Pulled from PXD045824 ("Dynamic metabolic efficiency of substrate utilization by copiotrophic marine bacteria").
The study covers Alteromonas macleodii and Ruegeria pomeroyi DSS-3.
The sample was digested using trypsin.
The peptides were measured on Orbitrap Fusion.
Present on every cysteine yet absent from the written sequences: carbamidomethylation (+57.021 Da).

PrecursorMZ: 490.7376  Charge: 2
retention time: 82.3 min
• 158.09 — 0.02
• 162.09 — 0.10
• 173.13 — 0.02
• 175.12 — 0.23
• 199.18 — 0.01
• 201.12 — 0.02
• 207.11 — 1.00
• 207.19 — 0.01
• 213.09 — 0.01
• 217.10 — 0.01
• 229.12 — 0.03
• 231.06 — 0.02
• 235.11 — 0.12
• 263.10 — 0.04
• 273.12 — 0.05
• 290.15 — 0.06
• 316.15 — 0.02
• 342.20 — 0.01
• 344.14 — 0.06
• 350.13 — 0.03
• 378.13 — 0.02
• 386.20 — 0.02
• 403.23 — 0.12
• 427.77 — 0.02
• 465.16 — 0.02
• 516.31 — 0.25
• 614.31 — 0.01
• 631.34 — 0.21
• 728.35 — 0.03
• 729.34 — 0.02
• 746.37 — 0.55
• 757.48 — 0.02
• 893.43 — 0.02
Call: SFDDLIDR, probability 0.99
Precursor mass error: -0.4 ppm
Bond coverage: 7 of 7
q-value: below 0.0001
Residues the ladder does not order: none
Identified fragments: 175.12 (y1), 290.15 (y2), 403.23 (y3), 516.31 (y4), 631.34 (y5), 746.37 (y6), 893.43 (y7), 235.11 (b2), 350.13 (b3), 465.16 (b4), 158.09 (y1-NH3), 273.12 (y2-NH3), 386.20 (y3-NH3), 614.31 (y5-NH3), 728.35 (y6-H2O), 729.34 (y6-NH3), 217.10 (b2-H2O), 207.11 (a2), 201.12 (internal DL-CO), 229.12 (internal DL), 231.06 (internal DD), 263.10 (internal FD), 342.20 (internal DLI), 344.14 (internal DDL), 378.13 (internal FDD)